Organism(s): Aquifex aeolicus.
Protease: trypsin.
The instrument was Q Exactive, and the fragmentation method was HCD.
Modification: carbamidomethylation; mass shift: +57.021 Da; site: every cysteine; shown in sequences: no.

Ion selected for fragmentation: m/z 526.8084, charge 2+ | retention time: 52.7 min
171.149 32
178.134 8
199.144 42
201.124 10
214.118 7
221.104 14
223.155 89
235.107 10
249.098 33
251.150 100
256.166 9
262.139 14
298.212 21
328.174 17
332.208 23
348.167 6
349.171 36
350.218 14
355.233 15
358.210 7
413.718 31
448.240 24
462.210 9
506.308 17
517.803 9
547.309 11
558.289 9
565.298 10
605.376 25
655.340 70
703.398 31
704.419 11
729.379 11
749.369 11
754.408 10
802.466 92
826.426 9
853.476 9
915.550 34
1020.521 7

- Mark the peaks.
  262.139	y_2
349.171	y_3
448.240	y_4
547.309	y_5
703.398	y_7
802.466	y_8
915.550	y_9
251.150	b_2
350.218	b_3
506.308	b_5
605.376	b_6
332.208	b_3-H2O
223.155	a_2
517.803	parent-H2O^2
171.149	int VV-CO
199.144	int VV
256.166	int VGV
298.212	int VVV
355.233	int VGVV

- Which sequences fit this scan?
  #1 HLVGVVVSDK: 99%

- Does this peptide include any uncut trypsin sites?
  No missed cleavages.

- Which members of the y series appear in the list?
  y2, y3, y4, y5, y7, y8 and y9.

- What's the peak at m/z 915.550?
  m/z 915.550 corresponds to y_9, i.e. the last 9 residues (LVGVVVSDK), charge 1+.

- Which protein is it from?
  Small ribosomal subunit protein uS17 (rpsQ, O66439), residues 16 to 25.